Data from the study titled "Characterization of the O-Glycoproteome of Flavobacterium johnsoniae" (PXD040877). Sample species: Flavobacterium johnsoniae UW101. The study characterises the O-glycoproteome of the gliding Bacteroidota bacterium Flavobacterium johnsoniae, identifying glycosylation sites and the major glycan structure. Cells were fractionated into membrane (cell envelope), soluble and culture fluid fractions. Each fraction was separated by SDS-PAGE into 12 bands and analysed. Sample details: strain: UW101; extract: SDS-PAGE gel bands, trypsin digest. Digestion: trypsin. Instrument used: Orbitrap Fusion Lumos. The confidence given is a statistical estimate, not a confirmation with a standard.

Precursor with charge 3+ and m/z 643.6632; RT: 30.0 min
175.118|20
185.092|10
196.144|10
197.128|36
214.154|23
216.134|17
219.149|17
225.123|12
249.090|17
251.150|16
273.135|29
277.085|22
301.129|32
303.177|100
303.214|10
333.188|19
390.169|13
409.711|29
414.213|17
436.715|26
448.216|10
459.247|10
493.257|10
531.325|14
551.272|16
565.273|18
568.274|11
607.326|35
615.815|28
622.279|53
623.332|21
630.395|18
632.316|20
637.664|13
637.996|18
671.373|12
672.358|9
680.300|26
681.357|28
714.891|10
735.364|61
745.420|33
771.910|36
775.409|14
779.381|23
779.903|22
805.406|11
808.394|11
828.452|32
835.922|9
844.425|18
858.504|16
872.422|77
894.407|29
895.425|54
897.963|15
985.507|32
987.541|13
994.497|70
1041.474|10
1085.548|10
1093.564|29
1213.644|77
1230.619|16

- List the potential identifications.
  1) QLETNIHVVSKDFDQR | almost certain, 99%

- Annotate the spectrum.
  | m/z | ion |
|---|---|
| 175.118 | y1 |
| 214.154 | a2 |
| 225.123 | b2-NH3 |
| 303.177 | y2 |
| 409.711 | b7-H2O^2+ |
| 448.216 | y7^2+ |
| 459.247 | b8-H2O^2+ |
| 565.273 | y4 |
| 568.274 | b5-H2O |
| 615.815 | y10^2+ |
| 637.664 | precursor-H2O^3+ |
| 637.996 | precursor-NH3^3+ |
| 672.358 | y11^2+ |
| 680.300 | y5 |
| 681.357 | b6-H2O |
| 779.903 | y13^2+ |
| 808.394 | y6 |
| 844.425 | y14^2+ |
| 895.425 | y7 |
| 994.497 | y8 |
| 1093.564 | y9 |
| 1230.619 | y10 |
Likely also present: M(+15.99)EINSKPEELDVLDRK (3+, m/z 644.66): b2 277.085, y2 303.214, b3 390.169, y4 531.325, y5 630.395, y6 745.420, y7 858.504, y8 987.541, y10 1213.644